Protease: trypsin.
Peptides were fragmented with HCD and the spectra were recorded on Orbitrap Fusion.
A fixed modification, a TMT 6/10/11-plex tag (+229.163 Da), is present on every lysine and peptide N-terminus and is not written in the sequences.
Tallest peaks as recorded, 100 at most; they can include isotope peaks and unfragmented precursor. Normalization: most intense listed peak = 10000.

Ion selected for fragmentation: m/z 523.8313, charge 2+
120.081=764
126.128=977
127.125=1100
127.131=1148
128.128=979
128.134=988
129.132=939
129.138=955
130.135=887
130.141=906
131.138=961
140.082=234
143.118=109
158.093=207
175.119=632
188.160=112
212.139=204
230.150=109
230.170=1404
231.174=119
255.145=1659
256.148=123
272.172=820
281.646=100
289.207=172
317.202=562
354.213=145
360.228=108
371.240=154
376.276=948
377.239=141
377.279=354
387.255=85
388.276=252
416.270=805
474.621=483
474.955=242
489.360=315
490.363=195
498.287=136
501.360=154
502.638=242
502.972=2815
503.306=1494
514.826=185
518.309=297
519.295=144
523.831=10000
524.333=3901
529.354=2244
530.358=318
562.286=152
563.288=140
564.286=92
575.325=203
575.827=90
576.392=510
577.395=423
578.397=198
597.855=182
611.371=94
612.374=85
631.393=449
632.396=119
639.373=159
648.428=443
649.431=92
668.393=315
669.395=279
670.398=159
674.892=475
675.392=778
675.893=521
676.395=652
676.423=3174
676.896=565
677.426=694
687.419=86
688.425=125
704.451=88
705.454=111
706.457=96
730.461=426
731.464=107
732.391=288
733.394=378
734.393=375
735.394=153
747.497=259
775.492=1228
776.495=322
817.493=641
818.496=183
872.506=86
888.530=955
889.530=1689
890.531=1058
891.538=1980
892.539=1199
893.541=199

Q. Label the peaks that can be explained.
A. y1 = 175.119; y2 = 272.172; y3 = 371.240; y4 = 518.309; y5 = 631.393; y6 = 730.461; b1 = 317.202; b2 = 416.270; b3 = 529.354; b4 = 676.423; b5 = 775.492; y1-NH3 = 158.093; y2-NH3 = 255.145; y3-NH3 = 354.213; a1 = 289.207; a2 = 388.276; a3 = 501.360; a4 = 648.428; a5 = 747.497; p-H2O++ = 514.826; p++ = 523.831; internal VLF = 360.228; imm F = 120.081; intact tag = 230.170; tag reporter = 126.128; tag reporter = 127.125; tag reporter = 127.131; tag reporter = 128.128; tag reporter = 128.134; tag reporter = 129.132; tag reporter = 129.138; tag reporter = 130.135; tag reporter = 130.141; tag reporter = 131.138; intact tag 13C = 231.174; y2-NH3 13C = 256.148; p++ 13C = 524.333; b3 13C = 530.358; y5 13C = 632.396; a4 13C = 649.431; b4 13C = 677.426; y6 13C = 731.464; b5 13C = 776.495

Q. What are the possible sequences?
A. {"SVLFVPR": 0.99}

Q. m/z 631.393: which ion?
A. mz=631.393; ion=y5; description=the last 5 residues (LFVPR), charge 1+

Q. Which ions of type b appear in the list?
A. b1, b2, b3, b4 and b5.